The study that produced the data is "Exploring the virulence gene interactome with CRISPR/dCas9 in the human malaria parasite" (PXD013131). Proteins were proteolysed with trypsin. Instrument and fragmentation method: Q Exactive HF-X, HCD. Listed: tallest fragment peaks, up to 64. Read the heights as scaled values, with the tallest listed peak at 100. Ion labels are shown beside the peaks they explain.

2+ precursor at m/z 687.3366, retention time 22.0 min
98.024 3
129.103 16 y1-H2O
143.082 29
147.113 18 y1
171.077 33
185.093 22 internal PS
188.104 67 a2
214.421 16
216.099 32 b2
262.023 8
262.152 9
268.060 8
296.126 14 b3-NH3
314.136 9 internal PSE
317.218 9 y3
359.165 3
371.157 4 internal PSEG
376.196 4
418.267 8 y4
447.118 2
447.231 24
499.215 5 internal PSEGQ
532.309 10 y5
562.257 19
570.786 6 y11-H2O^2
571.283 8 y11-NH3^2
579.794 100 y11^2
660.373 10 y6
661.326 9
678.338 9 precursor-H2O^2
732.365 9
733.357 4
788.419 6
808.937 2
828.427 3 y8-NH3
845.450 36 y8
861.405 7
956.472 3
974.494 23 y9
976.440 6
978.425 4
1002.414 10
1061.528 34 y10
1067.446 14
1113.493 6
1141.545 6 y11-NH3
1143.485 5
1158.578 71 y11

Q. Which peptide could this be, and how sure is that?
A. NTPSEGQQNTGLK
Confidence in the match: secure
Other contenders: none close

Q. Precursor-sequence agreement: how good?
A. The theoretical m/z is 687.3364, which gives an error of +0.3 ppm.

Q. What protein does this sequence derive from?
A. Erythrocyte membrane protein 3 (PF3D7_0201900, O96124), residues 1357 to 1369.